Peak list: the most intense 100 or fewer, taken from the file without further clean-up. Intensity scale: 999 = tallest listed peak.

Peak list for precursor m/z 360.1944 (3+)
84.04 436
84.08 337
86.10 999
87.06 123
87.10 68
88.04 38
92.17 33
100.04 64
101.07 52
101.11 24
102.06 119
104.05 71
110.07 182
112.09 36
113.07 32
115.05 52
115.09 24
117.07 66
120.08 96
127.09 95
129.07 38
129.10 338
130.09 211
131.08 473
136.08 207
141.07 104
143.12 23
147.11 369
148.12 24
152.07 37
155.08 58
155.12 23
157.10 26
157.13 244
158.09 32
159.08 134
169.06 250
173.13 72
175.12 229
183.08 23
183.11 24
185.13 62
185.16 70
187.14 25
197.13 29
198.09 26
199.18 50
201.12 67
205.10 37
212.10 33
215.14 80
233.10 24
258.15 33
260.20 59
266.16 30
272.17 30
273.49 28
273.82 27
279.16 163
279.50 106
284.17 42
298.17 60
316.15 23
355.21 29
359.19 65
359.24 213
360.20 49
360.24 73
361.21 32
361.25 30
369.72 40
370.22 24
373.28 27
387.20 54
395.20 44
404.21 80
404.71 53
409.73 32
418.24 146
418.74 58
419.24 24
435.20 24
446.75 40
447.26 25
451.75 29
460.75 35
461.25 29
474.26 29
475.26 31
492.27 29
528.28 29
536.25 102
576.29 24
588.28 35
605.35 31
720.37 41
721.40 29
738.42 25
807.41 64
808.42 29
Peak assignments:
y1	147.11
y2	260.20
y3	373.28
y3++	187.14
y6	738.42
y6++	369.72
y7++	418.24
y7+++	279.16
y8++	446.75
y8+++	298.17
y9++	475.26
y1-H2O	129.10
y1-NH3	130.09
y6-NH3	721.40
y7-NH3++	409.73
b2-H2O	169.06
a1	102.06
a2	159.08
internal GGP	212.10
immonium E-H2O	84.04
immonium K-NH3	84.08
immonium L/I	86.10
immonium N	87.06
immonium K	101.11
immonium H	110.07
immonium L/I isotope	87.10
y1 isotope	148.12
y7+++ isotope	279.50
y7++ isotope	418.74
y7++ 2nd isotope	419.24
Call: EGGPNNHLLK (99%)
PTMs: none
Molecular formula: C46H75N15O15
Theoretical neutral mass: 1077.5567 Da
Precursor mass error: +4.3 ppm
Intensity explained: 52%
Backbone bonds with an ion: 7 of 9
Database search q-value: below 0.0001
Protein: Carboxypeptidase E (Cpe, Q00493)
Location: 204-213
Species: Mus musculus
Order not shown by the fragments: N5-H7

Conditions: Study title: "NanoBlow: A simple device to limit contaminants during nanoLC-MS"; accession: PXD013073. The biological source of the sample is Mus musculus. Sample conditions: material: brain tryptic digest; dose: 100 ng peptide injected. Digestion protease: trypsin. Fragment spectra were generated by HCD and measured on Q Exactive.